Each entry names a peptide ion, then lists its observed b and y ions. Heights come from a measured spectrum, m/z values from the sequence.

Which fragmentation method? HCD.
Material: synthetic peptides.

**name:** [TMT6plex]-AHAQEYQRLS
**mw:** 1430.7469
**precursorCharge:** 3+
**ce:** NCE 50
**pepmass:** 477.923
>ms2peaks
106.0499 2 "y1"
110.0706 67 "immonium H"
219.1339 4 "y2"
219.6367 38 "b2^2+"
255.1553 3 "b3^2+"
301.2073 100 "b1"
319.1846 6 "b4^2+"
375.2350 4 "y3"
383.7059 3 "b5^2+"
438.2662 54 "b2"
503.2936 5 "y4"
509.3033 11 "b3"
637.3619 2 "b4"
666.3569 5 "y5"
795.3995 2 "y6"
//

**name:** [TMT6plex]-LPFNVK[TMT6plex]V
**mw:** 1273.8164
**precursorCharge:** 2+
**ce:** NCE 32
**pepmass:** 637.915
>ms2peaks
343.2543 100 "b1"
440.3070 1 "b2"
466.7920 10 "y6^2+"
475.3441 12 "y2"
574.4125 5 "y3"
579.3760 14 "b6^2+"
587.3754 2 "b3"
688.4555 8 "y4"
701.4184 4 "b4"
800.4868 4 "b5"
835.5239 4 "y5"
932.5767 91 "y6"
//

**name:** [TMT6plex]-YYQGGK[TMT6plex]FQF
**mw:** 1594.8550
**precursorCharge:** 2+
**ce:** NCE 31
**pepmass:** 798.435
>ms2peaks
294.1448 2 "y2"
393.2336 62 "b1"
556.2969 36 "b2"
578.3318 34 "b6^2+"
602.3217 3 "y8^2+"
651.8660 38 "b7^2+"
684.3555 43 "b3"
715.8953 100 "b8^2+"
741.3769 13 "b4"
855.4926 14 "y5"
912.5141 64 "y6"
1040.5726 38 "y7"
1155.6562 4 "b6"
1203.6360 69 "y8"
//

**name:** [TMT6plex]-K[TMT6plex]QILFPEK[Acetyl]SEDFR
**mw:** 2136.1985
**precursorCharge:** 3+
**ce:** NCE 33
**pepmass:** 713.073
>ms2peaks
175.1190 7 "y1"
294.2177 5 "b1^2+"
322.1874 100 "y2"
358.2470 21 "b2^2+"
414.7890 46 "b3^2+"
437.2143 5 "y3"
471.3311 77 "b4^2+"
525.2485 17 "y8^2+"
544.8652 65 "b5^2+"
587.4281 3 "b1"
593.3916 1 "b6^2+"
598.7828 4 "y9^2+"
653.2889 5 "y5"
657.9129 10 "b7^2+"
715.4867 4 "b2"
742.9657 8 "b8^2+"
786.4817 4 "b9^2+"
823.3945 7 "y6"
828.5707 4 "b3"
851.0030 1 "b10^2+"
908.5165 30 "b11^2+"
941.6548 10 "b4"
952.4371 4 "y7"
982.0507 2 "b12^2+"
1049.4899 30 "y8"
1088.7233 10 "b5"
1196.5582 10 "y9"
1309.6423 5 "y10"
1422.7263 1 "y11"
//

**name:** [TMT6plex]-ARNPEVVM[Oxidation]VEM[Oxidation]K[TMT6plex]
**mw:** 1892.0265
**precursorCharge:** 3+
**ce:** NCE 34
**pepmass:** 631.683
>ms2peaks
229.1579 8 "b2^2+"
286.1793 50 "b3^2+"
376.2757 50 "y1"
399.2270 75 "b5^2+"
448.7612 67 "b6^2+"
498.2954 100 "b7^2+"
523.3112 25 "y2"
571.3514 17 "b3"
571.8131 92 "b8^2+"
621.3473 25 "b9^2+"
652.3537 33 "y3"
685.8686 25 "b10^2+"
751.4221 25 "y4"
797.4467 17 "b5"
896.5151 17 "b6"
995.5836 17 "b7"
//

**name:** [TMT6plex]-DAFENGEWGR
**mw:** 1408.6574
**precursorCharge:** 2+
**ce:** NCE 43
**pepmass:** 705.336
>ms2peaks
175.1190 74 "y1"
232.1404 20 "y2"
345.1971 100 "b1"
416.2343 72 "b2"
418.2197 80 "y3"
563.3027 53 "b3"
604.2838 18 "y5"
692.3453 47 "b4"
718.3267 42 "y6"
806.3882 30 "b5"
847.3693 12 "y7"
863.4097 40 "b6"
992.4523 45 "b7"
994.4377 15 "y8"
1065.4749 80 "y9"
1235.5530 10 "b9"
//

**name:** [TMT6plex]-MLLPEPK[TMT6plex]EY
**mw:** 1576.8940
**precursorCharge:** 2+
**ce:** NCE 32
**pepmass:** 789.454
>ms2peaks
361.2107 27 "b1"
474.2948 50 "b2"
496.2685 1 "y6^2+"
587.3788 63 "b3"
634.3961 7 "b7^2+"
684.4316 2 "b4"
698.9174 11 "b8^2+"
765.4344 55 "y4"
813.4742 22 "b5"
894.4770 5 "y5"
991.5298 100 "y6"
1104.6139 20 "y7"
1217.6979 13 "y8"
//

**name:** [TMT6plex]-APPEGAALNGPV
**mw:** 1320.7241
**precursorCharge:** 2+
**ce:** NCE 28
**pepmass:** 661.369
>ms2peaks
215.1390 100 "y2"
272.1605 38 "y3"
301.2073 16 "b1"
386.2034 8 "y4"
499.2875 3 "y5"
624.3555 8 "b4"
681.3769 12 "b5"
752.4140 26 "b6"
823.4511 62 "b7"
936.5352 36 "b8"
1021.5313 5 "y11"
1050.5781 27 "b9"
1107.5996 27 "b10"
//

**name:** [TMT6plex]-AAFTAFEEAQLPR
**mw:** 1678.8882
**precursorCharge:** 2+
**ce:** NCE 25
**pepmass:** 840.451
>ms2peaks
272.1717 52 "y2"
301.2073 72 "b1"
372.2444 80 "b2"
519.3129 73 "b3"
584.3515 100 "y5"
620.3605 53 "b4"
691.3976 62 "b5"
713.3940 67 "y6"
838.4661 27 "b6"
842.4366 30 "y7"
967.5087 73 "b7"
989.5051 24 "y8"
1060.5422 42 "y9"
1096.5513 94 "b8"
1161.5898 71 "y10"
1167.5884 27 "b9"
1295.6470 43 "b10"
1308.6583 70 "y11"
1379.6954 81 "y12"
1408.7310 56 "b11"
//

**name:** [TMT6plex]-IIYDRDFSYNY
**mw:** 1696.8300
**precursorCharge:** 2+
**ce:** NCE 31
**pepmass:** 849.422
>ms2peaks
182.0812 6 "y1"
296.1241 13 "y2"
343.2543 73 "b1"
445.7685 6 "b5^2+"
456.3383 30 "b2"
503.2820 56 "b6^2+"
576.8162 11 "b7^2+"
619.4017 14 "b3"
620.3322 18 "b8^2+"
701.8638 28 "b9^2+"
734.4286 57 "b4"
758.8853 90 "b10^2+"
964.4159 79 "y7"
1005.5566 7 "b6"
1079.4429 15 "y8"
1239.6571 8 "b8"
1242.5062 36 "y9"
1355.5902 100 "y10"
1402.7205 11 "b9"
//

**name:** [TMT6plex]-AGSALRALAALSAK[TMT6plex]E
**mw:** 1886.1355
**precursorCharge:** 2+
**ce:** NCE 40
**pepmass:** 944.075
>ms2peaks
148.0604 13 "y1"
301.2073 96 "b1"
358.2288 52 "b2"
445.2608 58 "b3"
505.3183 89 "y2"
516.2979 94 "b4"
556.3429 15 "b10^2+"
576.3555 57 "y3"
629.3820 65 "b5"
656.4009 17 "b12^2+"
663.3875 100 "y4"
691.9195 13 "b13^2+"
776.4716 39 "y5"
785.4831 58 "b6"
793.9750 12 "y14^2+"
847.5087 37 "y6"
870.5485 69 "b14^2+"
918.5458 39 "y7"
1031.6299 19 "y8"
1040.6414 15 "b9"
1102.6670 41 "y9"
1224.7626 25 "b11"
1311.7946 14 "b12"
//